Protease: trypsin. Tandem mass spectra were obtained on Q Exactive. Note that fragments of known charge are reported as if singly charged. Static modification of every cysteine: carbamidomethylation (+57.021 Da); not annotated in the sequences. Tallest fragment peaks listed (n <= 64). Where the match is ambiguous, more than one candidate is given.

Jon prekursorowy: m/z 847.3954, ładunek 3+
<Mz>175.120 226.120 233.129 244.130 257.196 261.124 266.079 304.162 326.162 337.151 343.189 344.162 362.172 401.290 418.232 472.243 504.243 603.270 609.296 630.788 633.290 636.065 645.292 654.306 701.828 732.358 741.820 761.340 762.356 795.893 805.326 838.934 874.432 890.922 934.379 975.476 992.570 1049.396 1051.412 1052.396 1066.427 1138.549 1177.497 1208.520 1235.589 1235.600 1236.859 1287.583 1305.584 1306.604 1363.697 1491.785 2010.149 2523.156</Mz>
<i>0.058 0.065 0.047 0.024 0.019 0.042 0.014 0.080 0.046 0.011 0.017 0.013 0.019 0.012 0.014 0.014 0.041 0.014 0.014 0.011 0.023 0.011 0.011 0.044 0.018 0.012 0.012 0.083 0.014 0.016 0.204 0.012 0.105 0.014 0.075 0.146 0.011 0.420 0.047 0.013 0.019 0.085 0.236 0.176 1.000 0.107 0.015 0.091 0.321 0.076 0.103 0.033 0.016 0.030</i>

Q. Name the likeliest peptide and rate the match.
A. WREMSDEDKKPYTIQEAEER 0.99

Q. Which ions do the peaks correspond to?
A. 175.12 -> y1; 233.13 -> int(PY-CO); 244.13 -> int(DK); 257.20 -> int(KK); 261.12 -> int(PY); 304.16 -> y2; 326.16 -> b2-NH3; 343.19 -> b2; 344.16 -> int(PYT-H2O); 362.17 -> int(PYT); 472.24 -> int(TIQE); 504.24 -> y4; 603.27 -> b4; 609.30 -> y10-H2O^2+; 633.29 -> y5; 701.83 -> b11^2+; 732.36 -> int(PYTIQE); 761.34 -> y6; 805.33 -> b6; 874.43 -> y7; 934.38 -> b7; 975.48 -> y8; 1049.40 -> b8; 1138.55 -> y9; 1177.50 -> b9; 1235.59 -> y10; 1287.58 -> b10-H2O; 1305.58 -> b10; 1363.70 -> y11; 1491.79 -> y12

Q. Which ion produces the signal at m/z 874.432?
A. The ion observed at m/z 874.432 is y7. It represents the last 7 residues (IQEAEER), charge 1+.

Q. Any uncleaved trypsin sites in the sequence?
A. 2, namely after R2 and K9.

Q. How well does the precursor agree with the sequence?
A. Calc. m/z 847.3956, error -0.2 ppm.